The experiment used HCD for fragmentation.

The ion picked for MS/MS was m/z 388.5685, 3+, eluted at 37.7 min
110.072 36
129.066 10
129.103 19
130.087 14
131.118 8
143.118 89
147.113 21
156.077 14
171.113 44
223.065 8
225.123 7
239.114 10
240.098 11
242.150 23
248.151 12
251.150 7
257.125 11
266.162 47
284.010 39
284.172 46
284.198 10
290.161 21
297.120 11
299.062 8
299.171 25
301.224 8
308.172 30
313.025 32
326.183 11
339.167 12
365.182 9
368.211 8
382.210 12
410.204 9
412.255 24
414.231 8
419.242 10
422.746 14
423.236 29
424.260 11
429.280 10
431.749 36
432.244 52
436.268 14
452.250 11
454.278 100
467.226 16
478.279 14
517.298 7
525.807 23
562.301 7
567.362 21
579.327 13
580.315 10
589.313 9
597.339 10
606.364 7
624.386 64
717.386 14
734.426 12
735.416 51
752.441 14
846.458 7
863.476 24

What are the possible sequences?
LGLQQGIGLHK
Confidence: almost certain, 99%

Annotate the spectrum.
m/z 147.113: y1
m/z 284.172: y2
m/z 454.278: y4
m/z 567.362: y5
m/z 624.386: y6
m/z 752.441: y7
m/z 525.807: y10^2+
m/z 171.113: b2
m/z 284.198: b3
m/z 412.255: b4
m/z 597.339: b6
m/z 129.103: y1-H2O
m/z 130.087: y1-NH3
m/z 266.162: y2-H2O
m/z 436.268: y4-H2O
m/z 735.416: y7-NH3
m/z 368.211: y7-NH3^2+
m/z 863.476: y8-NH3
m/z 432.244: y8-NH3^2+
m/z 517.298: y10-NH3^2+
m/z 579.327: b6-H2O
m/z 580.315: b6-NH3
m/z 143.118: a2
m/z 242.150: int(LQ)
m/z 251.150: int(LH)
m/z 257.125: int(QQ)
m/z 299.171: int(GLQ)
m/z 308.172: int(GLH)
m/z 110.072: H immonium

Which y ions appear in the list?
y1, y2, y4, y5, y6, y7 and y10.

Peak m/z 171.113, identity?
For m/z 171.113, the assignment is b2: the first 2 residues (LG), charge 1+.

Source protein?
Ataxin-1 (ATXN1, P54253), residues 69 to 79.

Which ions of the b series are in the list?
b2, b3, b4 and b6.